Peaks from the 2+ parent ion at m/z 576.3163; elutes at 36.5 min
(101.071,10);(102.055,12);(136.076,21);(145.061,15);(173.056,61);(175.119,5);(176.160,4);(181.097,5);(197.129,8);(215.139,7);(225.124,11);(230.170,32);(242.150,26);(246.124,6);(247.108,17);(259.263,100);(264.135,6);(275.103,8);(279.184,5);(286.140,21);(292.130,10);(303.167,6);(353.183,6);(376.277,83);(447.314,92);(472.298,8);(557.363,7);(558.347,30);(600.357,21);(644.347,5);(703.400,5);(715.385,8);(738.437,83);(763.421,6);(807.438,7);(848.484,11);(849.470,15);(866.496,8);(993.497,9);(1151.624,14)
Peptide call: (tmt)-DGELAVYR - 0.90
Modifications: a TMT 6/10/11-plex tag on the N-terminus
Calculated monoisotopic mass: 1150.6185 Da
Backbone bonds with an ion: 4 of 7
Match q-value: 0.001
Source protein: Probable glucose-1-phosphate cytidylyltransferase (yfnH, O06486)
Residues: 216-223
Order not fixed by the main ion series: G2-L4, V6-Y7
Identified fragments: 230.170 [cleaved tag] | 136.076 [immonium Y] | 1151.624 [precursor] | 102.055 [immonium E] | 715.385 [b5] | 807.438 [y7] | 644.347 [b4] | 175.119 [y1]

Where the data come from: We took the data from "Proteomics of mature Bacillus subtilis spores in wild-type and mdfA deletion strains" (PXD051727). The sample originates from Bacillus subtilis PY79. Spores lysed in 8 M urea, reduced with TCEP, alkylated with chloroacetamide, digested with LysC and trypsin, C18 desalted, TMT10plex labelled, high-pH reversed-phase fractionated into 8 fractions; nano-UPLC C18 with Orbitrap Fusion Lumos HCD data-dependent acquisition. Recorded for this sample: strain: PY79; material: mature spores; extract: high pH reversed-phase peptide fraction; fraction: 1. Proteins were subjected to digestion with trypsin.